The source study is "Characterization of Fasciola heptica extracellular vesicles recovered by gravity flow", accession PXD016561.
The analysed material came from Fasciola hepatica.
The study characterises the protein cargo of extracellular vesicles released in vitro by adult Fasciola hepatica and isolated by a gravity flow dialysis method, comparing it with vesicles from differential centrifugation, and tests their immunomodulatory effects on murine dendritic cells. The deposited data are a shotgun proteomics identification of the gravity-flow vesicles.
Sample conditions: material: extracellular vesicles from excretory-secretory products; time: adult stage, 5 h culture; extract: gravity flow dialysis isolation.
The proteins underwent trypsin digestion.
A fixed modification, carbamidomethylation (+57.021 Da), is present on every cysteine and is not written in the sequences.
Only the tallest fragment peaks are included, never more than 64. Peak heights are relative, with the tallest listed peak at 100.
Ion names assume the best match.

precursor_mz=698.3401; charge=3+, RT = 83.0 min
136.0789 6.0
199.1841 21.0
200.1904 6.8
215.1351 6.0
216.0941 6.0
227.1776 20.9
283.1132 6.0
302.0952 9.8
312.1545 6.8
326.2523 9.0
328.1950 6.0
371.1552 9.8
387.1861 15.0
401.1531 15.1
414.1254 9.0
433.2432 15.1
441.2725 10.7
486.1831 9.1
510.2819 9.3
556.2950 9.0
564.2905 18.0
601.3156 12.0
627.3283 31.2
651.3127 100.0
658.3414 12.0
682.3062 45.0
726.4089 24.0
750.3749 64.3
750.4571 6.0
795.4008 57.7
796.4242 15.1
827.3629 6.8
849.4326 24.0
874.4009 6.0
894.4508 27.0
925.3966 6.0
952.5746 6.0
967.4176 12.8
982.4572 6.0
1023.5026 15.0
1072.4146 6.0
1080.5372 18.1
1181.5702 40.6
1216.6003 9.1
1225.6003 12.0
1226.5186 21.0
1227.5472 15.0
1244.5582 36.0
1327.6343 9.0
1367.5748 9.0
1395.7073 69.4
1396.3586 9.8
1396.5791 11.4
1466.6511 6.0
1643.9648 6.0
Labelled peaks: 199.1841 (a2) | 227.1776 (b2) | 328.1950 (y3-18) | 433.2432 (y4) | 441.2725 (b4) | 556.2950 (b5) | 564.2905 (y5) | 627.3283 (b6) | 651.3127 (y6) | 726.4089 (b7) | 750.3749 (y7) | 925.3966 (y18-17(2+)) | 1227.5472 (b12-17) | 1244.5582 (b12) | 1466.6511 (y14)
Match: LIVDDAVSDDNSVVSMSQAK (prob. 99%)
Theoretical neutral mass: 2091.9994 Da
Precursor error: -0.5 ppm
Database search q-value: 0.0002
Taxon: Fasciola hepatica
Precursor neutral mass: 2091.998 Da